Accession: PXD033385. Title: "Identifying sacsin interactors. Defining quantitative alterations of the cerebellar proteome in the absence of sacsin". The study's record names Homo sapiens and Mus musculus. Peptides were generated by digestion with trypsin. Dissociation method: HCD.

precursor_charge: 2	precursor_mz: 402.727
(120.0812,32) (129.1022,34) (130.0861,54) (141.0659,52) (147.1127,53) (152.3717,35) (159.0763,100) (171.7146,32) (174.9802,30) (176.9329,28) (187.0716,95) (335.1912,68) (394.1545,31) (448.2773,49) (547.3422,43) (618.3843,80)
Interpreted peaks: 147.1127 y1 | 335.1912 y3 | 448.2773 y4 | 547.3422 y5 | 618.3843 y6 | 187.0716 b2 | 129.1022 y1-H2O | 130.0861 y1-NH3 | 159.0763 a2
Proposed sequence: GEAVISTK (uncertain); alternatively GEAVLSTK (uncertain)
Mass alone cannot separate the I and L versions.
Observed mass: 803.439 Da